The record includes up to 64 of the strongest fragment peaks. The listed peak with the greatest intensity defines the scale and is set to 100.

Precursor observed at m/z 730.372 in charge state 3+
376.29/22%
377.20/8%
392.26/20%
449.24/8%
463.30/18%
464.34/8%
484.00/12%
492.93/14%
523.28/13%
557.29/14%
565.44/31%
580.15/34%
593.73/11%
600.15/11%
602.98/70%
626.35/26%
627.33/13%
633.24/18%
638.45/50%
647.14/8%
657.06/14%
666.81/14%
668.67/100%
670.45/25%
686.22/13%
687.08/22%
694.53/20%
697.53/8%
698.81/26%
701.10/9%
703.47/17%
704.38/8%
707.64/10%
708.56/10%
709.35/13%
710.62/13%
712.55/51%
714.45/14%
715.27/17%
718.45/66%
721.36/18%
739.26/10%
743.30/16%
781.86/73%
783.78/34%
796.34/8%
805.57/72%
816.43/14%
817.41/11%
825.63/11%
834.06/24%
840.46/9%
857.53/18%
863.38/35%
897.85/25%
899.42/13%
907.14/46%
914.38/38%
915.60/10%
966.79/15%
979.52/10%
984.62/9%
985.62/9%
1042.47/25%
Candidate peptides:
1. [TMT6plex]-ITLIIGGSYGAGNYGMC[Carbamidomethyl]GR [near certain]
PTMs: a TMT 6/10/11-plex tag on the N-terminus and carbamidomethylation on C17
Bond coverage: 13 of 18
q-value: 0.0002
Taxon: Homo sapiens
Ions assigned:
y3 +C[Carbamidomethyl]GR: 392.26
y4 +M: 523.28
y5 +G: 580.15
y6 +Y: 743.30
y7 +N: 857.53
y8 +G: 914.38
y10 +GA: 1042.47
y12^2+ +SY: 647.14
b4: 670.45
b5 +I: 783.78
b7 +GG: 897.85
b8 +S: 984.62
b10^2+ +YG: 602.98
b11^2+ +A: 638.45
b14^2+ +GNY: 805.57
b15^2+ +G: 834.06
b17^2+ +MC[Carbamidomethyl]: 979.52
b9-H2O^2+: 565.44
b14-H2O^2+: 796.34
b6 or y7-NH3: 840.46

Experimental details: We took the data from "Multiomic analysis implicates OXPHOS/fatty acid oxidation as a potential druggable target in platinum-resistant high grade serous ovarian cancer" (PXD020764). Derived from Homo sapiens. Recorded for this sample: material: cells; health: high grade serous ovarian cancer; extract: acetyl-lysine peptide enrichment (acetylome); multiplexed conditions: cell line pairs (platinum-sensitive and resistant), carboplatin 8 h, 24 h or vehicle, plus bridge channel. The proteins were cleaved with trypsin. Instrument = Orbitrap Fusion; fragmentation = CID. Expect fragment mass errors of up to 0.5 m/z.